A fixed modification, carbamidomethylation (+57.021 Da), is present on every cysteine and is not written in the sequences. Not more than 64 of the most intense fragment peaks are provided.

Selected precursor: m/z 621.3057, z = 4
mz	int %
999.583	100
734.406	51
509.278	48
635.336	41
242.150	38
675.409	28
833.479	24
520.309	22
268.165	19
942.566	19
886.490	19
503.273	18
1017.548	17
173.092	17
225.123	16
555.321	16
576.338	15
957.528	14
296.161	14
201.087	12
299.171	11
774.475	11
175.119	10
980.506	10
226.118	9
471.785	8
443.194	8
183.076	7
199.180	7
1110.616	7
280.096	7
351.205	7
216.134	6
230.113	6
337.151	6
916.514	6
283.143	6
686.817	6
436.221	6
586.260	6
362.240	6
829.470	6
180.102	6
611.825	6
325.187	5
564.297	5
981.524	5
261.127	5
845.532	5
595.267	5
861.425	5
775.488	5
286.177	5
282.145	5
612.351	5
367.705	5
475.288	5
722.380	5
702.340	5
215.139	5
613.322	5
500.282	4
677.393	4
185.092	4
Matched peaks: 362.240 is y3 +SKK | 520.309 is y5 +GT | 635.336 is y6 +D | 734.406 is y7 +V | 367.705 is y7++ | 833.479 is y8 +V | 980.506 is y9 +M[Oxidation] | 201.087 is b2 +EA | 916.514 is y9-CH4SO | 183.076 is b2-H2O | 296.161 is b3-H2O | 443.194 is b4-H2O | 173.092 is a2 | 286.177 is a3
Plausible peptides:
#1 EALM[Oxidation]TTVHAMTATQM[Oxidation]VVDGTSKK: 60%
#2 EALMTTVHAM[Oxidation]TATQM[Oxidation]VVDGTSKK: 20%
#3 EALM[Oxidation]TTVHAM[Oxidation]TATQMVVDGTSKK: 5%
Source protein: Glyceraldehyde-3-phosphate dehydrogenase (GAP, D7FSU9); Protein's organism: Ectocarpus siliculosus
Likely co-fragmented peptide: IQGPAVVTAGSIK [z=2] - 242.150 is b2 | 299.171 is b3 | 475.288 is y5 | 576.338 is y6 | 774.475 is y8 | 942.566 is y10 | 999.583 is y11

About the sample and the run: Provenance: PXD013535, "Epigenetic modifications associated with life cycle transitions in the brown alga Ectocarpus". This sample is of Ectocarpus siliculosus origin. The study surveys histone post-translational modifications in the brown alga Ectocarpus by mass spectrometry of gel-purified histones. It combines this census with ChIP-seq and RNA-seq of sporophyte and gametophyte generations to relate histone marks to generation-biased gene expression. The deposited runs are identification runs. The sample: strain: Ec32; material: histones from isolated nuclei; extract: acid-extracted histones, SDS-PAGE gel band, protease digest. Proteolysis was carried out with trypsin. Instrument: Q Exactive HF-X (fragmentation by HCD).